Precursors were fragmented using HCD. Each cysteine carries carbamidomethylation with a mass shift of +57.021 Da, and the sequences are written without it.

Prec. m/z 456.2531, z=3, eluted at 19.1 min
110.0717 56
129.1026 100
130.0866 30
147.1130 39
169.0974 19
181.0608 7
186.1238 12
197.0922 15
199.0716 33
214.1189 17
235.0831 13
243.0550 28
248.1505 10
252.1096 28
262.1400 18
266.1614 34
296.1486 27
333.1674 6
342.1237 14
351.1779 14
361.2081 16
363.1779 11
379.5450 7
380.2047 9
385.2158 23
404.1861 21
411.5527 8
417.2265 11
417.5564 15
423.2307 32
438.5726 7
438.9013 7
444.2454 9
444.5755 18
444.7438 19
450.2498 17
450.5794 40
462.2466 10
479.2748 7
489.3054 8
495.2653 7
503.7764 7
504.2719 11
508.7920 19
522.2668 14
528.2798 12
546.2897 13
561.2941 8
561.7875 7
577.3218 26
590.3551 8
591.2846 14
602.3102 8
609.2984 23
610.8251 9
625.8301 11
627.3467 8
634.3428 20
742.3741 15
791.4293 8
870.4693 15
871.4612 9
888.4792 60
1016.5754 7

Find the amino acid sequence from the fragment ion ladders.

Precursor m/z 456.2531 at 3+ works out to 1365.737 Da neutral mass.

y series | from C-terminus | start H2O + H+ (19.018):
y1 147.1130: +128.0952 = K
y2 262.1400: +115.0270 = D
y3 361.2081: +99.0681 = V
y4 489.3054: +128.0973 = K
y5 590.3551: +101.0497 = T
y7 791.4293: +201.0742 = possibly N + S
y8 888.4792: +97.0499 = P
y9 1016.5754: +128.0962 = K
MH+ minus the last y ion: 350.17 = a gap that this step does not resolve

b ions, from the N-terminus, starting at a proton (1.007):
b2 214.1189: +213.1116 = possibly G + R, or N + V
b3 351.1779: +137.0590 = H
b4 479.2748: +128.0969 = K

Putting the steps together: [213.1116 Da]HKP[201.0742 Da]TKVDK. This is not a full sequence.

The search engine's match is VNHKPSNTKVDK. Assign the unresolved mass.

213.1116: VN, 213.111 by calculation
201.0742: SN, 201.075 by calculation
Total: 1365.736 Da calculated, 1365.737 Da from the precursor.

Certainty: 0.99
Peak labels:
147.1130,y1
262.1400,y2
361.2081,y3
489.3054,y4
590.3551,y5
791.4293,y7
888.4792,y8
444.7438,y8++
1016.5754,y9
508.7920,y9++
577.3218,y10++
385.2158,y10+++
634.3428,y11++
423.2307,y11+++
214.1189,b2
351.1779,b3
479.2748,b4
503.7764,b9++
610.8251,b11++
129.1026,y1-H2O
130.0866,y1-NH3
870.4693,y8-H2O
871.4612,y8-NH3
625.8301,y11-NH3++
197.0922,b2-NH3
333.1674,b3-H2O
462.2466,b4-NH3
495.2653,b9-NH3++
602.3102,b11-NH3++
186.1238,a2
450.2498,precursor-H2O+++
450.5794,precursor-NH3+++
252.1096,int NH
266.1614,int HK
380.2047,int NHK
444.2454,int TKVD
528.2798,int PSNTK
627.3467,int PSNTKV
110.0717,immonium H